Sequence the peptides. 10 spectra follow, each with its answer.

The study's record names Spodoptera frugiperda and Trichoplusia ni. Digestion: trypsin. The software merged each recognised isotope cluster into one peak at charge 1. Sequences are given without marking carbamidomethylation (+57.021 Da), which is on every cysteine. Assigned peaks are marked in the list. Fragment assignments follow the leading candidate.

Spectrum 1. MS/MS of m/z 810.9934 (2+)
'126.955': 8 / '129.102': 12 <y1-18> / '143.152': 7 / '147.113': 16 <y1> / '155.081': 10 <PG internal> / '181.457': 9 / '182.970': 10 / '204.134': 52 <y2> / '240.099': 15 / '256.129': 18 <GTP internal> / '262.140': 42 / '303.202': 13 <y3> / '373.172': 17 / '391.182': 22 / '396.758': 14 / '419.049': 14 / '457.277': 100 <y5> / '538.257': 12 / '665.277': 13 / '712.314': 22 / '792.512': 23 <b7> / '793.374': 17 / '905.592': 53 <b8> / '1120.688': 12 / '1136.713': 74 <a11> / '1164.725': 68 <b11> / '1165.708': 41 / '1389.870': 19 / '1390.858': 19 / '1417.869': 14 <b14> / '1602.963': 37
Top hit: RVVPNILITGTPGVGK
Confidence: very likely
Formula: C73H129N21O20
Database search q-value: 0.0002

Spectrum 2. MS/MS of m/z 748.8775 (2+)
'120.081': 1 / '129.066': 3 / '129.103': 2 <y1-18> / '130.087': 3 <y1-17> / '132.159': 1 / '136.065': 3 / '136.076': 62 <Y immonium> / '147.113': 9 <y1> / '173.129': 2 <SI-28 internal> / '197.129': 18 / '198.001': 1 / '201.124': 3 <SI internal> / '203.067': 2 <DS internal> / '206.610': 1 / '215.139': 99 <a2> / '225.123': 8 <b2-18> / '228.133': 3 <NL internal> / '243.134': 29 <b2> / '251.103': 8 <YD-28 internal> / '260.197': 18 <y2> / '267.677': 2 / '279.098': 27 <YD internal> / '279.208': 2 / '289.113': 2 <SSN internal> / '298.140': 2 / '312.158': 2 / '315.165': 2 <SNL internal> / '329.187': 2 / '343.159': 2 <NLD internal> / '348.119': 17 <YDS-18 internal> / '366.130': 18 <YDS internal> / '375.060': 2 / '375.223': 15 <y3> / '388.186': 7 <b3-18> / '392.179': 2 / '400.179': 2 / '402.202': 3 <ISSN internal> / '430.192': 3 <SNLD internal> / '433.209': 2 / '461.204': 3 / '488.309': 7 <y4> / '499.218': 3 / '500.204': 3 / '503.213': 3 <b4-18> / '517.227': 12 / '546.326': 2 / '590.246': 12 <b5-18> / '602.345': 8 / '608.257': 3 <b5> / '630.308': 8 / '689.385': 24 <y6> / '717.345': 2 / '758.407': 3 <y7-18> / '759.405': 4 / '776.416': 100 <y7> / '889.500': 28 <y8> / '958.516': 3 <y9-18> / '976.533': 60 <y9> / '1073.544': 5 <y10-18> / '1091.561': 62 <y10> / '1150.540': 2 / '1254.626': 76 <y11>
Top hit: EIYDSISSNLDLK
Confidence: near certain
Formula: C65H105N15O25
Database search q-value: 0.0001

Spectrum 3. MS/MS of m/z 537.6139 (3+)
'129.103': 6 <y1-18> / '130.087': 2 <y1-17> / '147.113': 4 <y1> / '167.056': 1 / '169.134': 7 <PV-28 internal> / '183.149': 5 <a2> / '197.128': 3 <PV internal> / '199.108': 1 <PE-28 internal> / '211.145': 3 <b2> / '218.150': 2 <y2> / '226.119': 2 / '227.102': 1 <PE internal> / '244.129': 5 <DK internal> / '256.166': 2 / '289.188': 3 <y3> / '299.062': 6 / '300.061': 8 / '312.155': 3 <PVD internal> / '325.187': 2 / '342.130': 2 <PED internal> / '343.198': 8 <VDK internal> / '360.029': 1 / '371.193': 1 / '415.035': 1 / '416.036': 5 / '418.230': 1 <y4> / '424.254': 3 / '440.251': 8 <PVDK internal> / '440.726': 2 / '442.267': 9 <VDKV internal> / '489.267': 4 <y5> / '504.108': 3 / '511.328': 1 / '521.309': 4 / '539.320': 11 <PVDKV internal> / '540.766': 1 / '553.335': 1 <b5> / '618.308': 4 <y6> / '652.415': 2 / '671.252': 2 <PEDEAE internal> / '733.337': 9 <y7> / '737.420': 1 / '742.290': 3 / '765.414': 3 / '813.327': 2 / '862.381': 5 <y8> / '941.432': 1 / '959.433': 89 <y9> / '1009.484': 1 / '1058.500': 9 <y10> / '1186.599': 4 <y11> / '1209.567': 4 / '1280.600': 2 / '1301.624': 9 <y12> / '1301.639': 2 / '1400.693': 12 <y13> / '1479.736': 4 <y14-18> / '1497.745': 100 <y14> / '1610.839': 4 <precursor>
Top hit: LPVDKVPEDEAEAAK
Confidence: near certain
Formula: C70H115N17O26
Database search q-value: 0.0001

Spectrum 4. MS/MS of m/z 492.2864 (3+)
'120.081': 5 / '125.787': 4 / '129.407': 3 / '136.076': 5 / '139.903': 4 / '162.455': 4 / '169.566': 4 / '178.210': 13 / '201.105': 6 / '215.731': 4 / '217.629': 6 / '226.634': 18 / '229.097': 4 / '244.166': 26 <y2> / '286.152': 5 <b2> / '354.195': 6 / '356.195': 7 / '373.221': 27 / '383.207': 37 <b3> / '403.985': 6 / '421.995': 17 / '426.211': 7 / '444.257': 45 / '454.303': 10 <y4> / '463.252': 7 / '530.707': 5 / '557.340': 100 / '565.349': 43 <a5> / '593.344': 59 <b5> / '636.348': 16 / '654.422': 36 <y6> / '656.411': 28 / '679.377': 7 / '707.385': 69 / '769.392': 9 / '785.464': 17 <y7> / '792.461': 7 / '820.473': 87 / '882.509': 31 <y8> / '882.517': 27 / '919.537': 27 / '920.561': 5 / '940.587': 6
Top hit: ERPPLPMSLPLPK
Confidence: near certain
Formula: C68H115N17O17S
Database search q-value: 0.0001

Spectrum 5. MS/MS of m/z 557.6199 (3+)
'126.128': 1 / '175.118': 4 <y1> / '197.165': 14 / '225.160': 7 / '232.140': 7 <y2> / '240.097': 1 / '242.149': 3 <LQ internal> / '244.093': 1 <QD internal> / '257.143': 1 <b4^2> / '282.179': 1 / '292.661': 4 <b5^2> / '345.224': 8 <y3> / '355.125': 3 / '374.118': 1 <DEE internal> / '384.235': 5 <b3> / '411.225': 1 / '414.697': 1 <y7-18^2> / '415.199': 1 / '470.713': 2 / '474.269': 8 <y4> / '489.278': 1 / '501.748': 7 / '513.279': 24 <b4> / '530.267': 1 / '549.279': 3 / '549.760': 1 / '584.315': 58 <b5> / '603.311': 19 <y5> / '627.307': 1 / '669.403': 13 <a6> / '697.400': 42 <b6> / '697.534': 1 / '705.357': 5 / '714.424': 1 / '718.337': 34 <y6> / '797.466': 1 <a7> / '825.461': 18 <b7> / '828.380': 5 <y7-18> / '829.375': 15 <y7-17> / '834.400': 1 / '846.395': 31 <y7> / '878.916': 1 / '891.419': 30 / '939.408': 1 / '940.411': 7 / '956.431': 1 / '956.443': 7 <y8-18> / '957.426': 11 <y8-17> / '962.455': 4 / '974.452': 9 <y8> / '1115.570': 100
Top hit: RVQEALQQDEELGR
Confidence: near certain
Formula: C68H115N23O26
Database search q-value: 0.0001

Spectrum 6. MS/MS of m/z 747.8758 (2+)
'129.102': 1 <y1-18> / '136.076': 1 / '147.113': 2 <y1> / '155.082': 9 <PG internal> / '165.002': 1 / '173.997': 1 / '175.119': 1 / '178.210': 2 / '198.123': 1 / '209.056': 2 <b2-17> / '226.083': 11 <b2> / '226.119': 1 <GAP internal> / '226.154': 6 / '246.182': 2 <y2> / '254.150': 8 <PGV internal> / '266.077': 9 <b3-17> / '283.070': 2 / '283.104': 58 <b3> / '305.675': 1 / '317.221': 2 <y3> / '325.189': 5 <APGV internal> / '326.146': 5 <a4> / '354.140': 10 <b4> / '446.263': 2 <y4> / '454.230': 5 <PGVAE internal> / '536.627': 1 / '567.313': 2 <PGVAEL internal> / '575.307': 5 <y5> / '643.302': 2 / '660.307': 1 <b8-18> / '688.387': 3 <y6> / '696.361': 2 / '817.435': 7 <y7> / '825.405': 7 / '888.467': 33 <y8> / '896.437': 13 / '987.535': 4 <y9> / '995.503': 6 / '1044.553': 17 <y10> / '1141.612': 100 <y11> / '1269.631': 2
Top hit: [-17.0265]-QNGAPGVAELEEAVK
Confidence: near certain
Formula: C64H103N17O24
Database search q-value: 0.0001

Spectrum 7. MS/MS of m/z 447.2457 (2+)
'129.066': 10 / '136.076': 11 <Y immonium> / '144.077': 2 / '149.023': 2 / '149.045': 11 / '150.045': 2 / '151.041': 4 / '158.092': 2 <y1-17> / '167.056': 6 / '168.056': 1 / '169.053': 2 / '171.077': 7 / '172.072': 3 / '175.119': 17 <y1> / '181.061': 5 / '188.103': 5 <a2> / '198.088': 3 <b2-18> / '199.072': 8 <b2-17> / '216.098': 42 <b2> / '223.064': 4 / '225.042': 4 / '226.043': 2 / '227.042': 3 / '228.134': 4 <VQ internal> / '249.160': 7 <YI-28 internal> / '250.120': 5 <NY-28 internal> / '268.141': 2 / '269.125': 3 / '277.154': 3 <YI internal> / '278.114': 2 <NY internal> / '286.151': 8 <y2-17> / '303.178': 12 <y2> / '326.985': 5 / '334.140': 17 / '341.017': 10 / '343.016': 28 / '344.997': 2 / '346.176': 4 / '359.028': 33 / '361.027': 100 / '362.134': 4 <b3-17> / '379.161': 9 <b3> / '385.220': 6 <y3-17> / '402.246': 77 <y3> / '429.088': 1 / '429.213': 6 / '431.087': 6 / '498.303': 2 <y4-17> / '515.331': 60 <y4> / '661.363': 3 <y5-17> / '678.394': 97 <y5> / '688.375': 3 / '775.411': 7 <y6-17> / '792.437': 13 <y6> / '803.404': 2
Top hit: TNYIVQR
Confidence: near certain
Formula: C39H64N12O12
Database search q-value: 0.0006

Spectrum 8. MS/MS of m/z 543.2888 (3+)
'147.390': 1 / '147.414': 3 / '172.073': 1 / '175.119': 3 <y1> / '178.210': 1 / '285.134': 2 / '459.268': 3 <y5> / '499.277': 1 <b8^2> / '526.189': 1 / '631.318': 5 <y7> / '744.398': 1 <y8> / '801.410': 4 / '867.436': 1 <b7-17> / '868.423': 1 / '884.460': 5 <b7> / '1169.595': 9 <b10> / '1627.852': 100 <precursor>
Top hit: RRELAEELGDAAAAR
Confidence: very likely
Formula: C66H114N24O24
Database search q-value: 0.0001

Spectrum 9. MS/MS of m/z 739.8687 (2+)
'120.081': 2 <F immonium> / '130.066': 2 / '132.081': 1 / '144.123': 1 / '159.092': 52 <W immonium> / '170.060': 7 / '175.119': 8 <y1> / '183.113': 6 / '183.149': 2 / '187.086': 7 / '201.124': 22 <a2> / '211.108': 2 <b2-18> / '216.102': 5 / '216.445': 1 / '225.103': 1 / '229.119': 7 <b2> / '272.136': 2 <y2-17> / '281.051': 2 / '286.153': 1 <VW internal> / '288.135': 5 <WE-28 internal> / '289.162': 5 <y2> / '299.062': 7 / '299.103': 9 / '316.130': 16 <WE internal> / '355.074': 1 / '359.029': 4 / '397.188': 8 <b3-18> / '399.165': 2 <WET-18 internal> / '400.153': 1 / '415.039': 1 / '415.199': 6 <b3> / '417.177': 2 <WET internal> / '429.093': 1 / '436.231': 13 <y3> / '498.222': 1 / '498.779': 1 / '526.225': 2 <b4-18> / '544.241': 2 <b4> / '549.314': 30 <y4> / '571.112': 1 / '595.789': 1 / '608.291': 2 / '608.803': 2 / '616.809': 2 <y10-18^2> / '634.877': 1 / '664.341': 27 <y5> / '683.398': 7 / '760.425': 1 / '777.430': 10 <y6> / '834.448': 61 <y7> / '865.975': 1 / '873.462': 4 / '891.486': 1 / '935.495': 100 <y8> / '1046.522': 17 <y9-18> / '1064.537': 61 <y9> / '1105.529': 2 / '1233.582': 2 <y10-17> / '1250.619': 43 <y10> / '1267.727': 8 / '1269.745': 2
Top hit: EVWETGIDLFNR
Confidence: near certain
Formula: C67H99N17O21
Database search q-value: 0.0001

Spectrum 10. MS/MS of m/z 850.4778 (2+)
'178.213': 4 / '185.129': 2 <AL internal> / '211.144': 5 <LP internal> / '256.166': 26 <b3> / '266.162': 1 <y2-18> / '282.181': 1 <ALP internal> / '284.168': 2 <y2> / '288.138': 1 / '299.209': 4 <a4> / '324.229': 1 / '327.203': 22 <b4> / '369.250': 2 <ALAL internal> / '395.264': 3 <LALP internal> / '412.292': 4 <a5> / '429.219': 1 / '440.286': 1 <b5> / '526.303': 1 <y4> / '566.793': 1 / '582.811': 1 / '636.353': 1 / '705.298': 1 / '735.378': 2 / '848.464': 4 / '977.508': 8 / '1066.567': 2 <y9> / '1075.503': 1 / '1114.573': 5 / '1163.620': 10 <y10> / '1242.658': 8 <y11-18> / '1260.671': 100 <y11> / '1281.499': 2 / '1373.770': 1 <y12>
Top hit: AALALPPNNQLALEHK
Confidence: very likely
Formula: C76H126N22O22
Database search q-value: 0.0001